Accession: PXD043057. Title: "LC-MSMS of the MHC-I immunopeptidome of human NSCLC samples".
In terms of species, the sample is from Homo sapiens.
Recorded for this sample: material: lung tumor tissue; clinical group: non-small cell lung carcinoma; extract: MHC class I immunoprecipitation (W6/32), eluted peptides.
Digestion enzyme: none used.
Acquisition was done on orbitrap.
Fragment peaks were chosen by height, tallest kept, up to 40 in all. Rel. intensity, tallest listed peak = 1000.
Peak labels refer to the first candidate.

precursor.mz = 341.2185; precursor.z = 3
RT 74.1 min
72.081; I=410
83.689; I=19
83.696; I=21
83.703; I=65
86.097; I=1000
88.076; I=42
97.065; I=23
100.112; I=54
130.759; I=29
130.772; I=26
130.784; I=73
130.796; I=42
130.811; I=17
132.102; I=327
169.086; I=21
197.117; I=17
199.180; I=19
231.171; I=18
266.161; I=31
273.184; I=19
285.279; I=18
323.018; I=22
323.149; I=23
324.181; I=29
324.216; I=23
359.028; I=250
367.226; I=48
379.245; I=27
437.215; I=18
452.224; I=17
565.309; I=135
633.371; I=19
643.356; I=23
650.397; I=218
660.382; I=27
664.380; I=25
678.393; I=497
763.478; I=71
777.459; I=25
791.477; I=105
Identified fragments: 132.102: y1, 231.171: y2, 266.161: b2, 452.224: b4, 565.309: b5, 678.393: b6, 791.477: b7, 660.382: b6-H2O, 650.397: a6, 763.478: a7, 437.215: internal HGEI, 72.081: immonium V, 86.097: immonium L/I
Candidate peptides:
1) KHGEIIIVL: 99%
PTMs: none
Error: +0.5 ppm
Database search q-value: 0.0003
Neutral mass: 1020.634 Da
Order not shown by the fragments: K1-H2, G3-E4